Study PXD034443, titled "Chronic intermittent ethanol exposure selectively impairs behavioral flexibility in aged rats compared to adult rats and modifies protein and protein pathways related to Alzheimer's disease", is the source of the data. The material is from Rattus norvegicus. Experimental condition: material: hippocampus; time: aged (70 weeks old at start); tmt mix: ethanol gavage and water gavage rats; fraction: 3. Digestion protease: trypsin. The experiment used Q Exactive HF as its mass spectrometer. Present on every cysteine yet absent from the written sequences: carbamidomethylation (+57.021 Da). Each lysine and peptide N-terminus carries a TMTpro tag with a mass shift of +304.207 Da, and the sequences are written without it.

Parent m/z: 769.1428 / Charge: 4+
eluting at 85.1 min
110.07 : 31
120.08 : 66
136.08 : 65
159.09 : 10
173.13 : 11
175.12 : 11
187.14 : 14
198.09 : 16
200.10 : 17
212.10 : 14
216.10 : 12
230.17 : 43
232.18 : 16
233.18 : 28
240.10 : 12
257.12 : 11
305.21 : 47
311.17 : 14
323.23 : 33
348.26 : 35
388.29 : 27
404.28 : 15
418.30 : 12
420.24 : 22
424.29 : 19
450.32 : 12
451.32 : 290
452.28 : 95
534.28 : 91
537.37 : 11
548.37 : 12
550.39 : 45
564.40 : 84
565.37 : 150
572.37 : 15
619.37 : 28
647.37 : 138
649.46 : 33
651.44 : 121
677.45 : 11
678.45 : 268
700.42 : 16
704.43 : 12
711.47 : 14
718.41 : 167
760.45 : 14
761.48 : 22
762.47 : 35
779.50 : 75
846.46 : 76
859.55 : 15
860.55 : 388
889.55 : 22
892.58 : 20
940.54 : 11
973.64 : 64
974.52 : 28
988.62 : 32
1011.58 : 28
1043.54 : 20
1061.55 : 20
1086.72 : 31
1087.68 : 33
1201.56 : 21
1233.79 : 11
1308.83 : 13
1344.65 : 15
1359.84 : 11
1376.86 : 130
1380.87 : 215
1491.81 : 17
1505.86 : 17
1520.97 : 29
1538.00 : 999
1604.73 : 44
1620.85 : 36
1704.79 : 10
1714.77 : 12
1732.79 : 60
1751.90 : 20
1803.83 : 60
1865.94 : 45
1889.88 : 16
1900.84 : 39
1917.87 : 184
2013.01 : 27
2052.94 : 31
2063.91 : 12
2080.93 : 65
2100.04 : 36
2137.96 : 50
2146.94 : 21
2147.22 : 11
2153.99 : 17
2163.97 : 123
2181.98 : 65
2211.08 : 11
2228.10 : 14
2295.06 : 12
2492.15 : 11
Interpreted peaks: 120.08 (F immonium) | 136.08 (Y immonium) | 305.21 (intact tag) | 420.24 (b1+) | 451.32 (y1+) | 534.28 (b2+) | 564.40 (y2+) | 619.37 (a3+) | 647.37 (b3+) | 651.44 (y3+) | 718.41 (b4+) | 761.48 (y4-H2O+) | 762.47 (y4-NH3+) | 779.50 (y4+) | 846.46 (b5+) | 892.58 (y5+) | 974.52 (b6+) | 1043.54 (b7-H2O+) | 1061.55 (b7+) | 1604.73 (b11+) | 1620.85 (y11+) | 1704.79 (a12+) | 1714.77 (b12-H2O+) | 1732.79 (b12+) | 1751.90 (y12+) | 1803.83 (b13+) | 1865.94 (y13+) | 1889.88 (a14+) | 1900.84 (b14-NH3+) | 1917.87 (b14+) | 2013.01 (y14+) | 2052.94 (a15+) | 2063.91 (b15-NH3+) | 2080.93 (b15+) | 2100.04 (y15+) | 2153.99 (a16+) | 2163.97 (b16-H2O+) | 2181.98 (b16+) | 2211.08 (y16-NH3+) | 2228.10 (y16+) | 2295.06 (b17+) | 2492.15 (b19-H2O+)
First choice: DNLAQQSFNMEQANYTIQSLK + a sodium ion in place of a proton (+21.982 Da) (site open) - 90%
From protein: Charged multivesicular body protein 5 (Chmp5, Q4QQV8)
Position in protein: 80-100
Measured neutral mass: 3072.542 Da